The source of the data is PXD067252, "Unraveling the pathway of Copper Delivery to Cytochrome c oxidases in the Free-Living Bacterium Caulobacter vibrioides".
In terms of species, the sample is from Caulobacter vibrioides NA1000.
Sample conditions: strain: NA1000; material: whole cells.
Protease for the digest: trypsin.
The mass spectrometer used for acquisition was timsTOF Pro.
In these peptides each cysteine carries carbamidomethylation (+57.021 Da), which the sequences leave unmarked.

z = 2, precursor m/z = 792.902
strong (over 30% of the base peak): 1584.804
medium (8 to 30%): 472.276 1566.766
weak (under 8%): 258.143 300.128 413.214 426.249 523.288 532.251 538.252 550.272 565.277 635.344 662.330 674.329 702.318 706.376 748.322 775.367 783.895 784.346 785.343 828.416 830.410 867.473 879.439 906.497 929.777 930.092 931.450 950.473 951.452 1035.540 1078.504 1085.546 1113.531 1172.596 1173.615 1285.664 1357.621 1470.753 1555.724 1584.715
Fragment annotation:
ion	m/z
precursor	1584.804
y4	472.276
y11	1285.664
b10	1113.531
precursor-H2O++	783.895
b3	300.128
y10	1172.596
y5	635.344
b5	550.272
y6	706.376
y13	1470.753
b7-NH3	775.367
y8	906.497
y9	1035.540
y2-H2O	258.143
b4	413.214
b9	950.473
b8	879.439
Potential peptides: {"NGQLHEISAYPVEK": "confident, 99%"}
Modifications: none
Formula: C70H109N19O23
Theoretical neutral mass: 1583.7944 Da
Cleavages seen: 8 of 13
From protein: Fructokinase (CCNA_03849, A0A0H3CE85)
Termini: one end was not made by the enzyme